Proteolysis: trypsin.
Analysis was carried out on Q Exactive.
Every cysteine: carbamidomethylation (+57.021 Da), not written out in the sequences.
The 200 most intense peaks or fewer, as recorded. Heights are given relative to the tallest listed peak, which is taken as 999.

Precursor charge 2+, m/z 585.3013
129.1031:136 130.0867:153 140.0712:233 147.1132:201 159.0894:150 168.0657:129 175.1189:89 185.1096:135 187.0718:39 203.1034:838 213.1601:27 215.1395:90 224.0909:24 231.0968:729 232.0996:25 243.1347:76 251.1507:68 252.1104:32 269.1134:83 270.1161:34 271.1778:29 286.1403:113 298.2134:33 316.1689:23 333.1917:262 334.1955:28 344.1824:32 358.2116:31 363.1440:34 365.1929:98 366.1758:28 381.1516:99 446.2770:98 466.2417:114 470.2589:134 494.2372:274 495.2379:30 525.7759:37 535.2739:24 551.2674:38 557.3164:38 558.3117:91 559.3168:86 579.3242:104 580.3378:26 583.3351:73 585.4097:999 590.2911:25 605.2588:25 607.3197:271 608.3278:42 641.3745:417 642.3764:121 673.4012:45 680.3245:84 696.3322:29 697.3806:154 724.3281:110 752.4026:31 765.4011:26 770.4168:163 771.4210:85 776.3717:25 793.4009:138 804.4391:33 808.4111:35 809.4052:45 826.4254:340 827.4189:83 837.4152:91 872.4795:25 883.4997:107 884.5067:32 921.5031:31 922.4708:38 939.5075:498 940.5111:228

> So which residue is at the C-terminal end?
K, that is, lysine.

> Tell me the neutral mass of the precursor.
It is 1168.588 Da, since (m/z − 1.00728) × 2 gives that value.

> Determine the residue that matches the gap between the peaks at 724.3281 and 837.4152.
gap=113.0871; residue=leucine or isoleucine (L/I); residue mass=113.0841

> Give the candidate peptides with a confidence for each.
TELENHLWK (firm, 99%)

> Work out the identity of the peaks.
y1 147.1132 | y2 333.1917 | y3 446.2770 | y4 583.3351 | y5 697.3806 | y6 826.4254 | y7 939.5075 | y7^2+ 470.2589 | b2 231.0968 | b3 344.1824 | b6 724.3281 | b7 837.4152 | y1-H2O 129.1031 | y1-NH3 130.0867 | y2-NH3 316.1689 | y6-H2O 808.4111 | y6-NH3 809.4052 | y7-H2O 921.5031 | y7-NH3 922.4708 | y8-H2O^2+ 525.7759 | a2 203.1034 | a6 696.3322 | int. EL-CO 215.1395 | int. EL 243.1347 | int. HL 251.1507 | int. NH 252.1104 | int. ENH-H2O 363.1440 | int. NHL 365.1929 | int. ENH 381.1516 | int. LENH 494.2372 | imm. W 159.0894 | b2 iso1 232.0996 | y2 iso1 334.1955 | int. LENH iso1 495.2379 | y7 iso1 940.5111